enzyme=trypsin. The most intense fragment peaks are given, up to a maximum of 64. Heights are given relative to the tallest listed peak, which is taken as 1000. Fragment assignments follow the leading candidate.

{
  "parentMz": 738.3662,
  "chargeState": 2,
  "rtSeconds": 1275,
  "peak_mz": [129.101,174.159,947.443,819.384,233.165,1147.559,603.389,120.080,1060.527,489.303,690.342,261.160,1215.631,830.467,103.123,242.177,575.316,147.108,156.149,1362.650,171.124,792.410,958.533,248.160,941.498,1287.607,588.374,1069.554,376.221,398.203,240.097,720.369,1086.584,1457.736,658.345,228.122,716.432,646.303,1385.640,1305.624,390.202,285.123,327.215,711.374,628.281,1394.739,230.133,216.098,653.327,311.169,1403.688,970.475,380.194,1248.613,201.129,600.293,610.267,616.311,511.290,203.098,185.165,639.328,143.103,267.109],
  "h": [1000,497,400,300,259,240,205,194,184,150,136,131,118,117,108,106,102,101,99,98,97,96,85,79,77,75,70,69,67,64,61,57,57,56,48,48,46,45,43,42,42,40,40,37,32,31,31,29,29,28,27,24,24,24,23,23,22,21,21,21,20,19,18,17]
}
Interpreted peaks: 216.098 int GGT; 311.169 b4-H2O; 398.203 b5-H2O; 511.290 b6-H2O; 575.316 y5; 690.342 y6; 819.384 y7; 947.443 y8; 1060.527 y9; 1147.559 y10; 1248.613 y11; 1287.607 y12-H2O; 1305.624 y12; 1362.650 y13
Top hit: IGGTSLQEDSEALR (confidence 90%)
Modifications: none; Calculated monoisotopic mass: 1474.7264 Da; Share of listed intensity explained: 27%; Cleavages seen: 9 of 13; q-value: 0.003; Cleavage: one end was not made by the enzyme; Order not fixed by the main ion series: S10-R14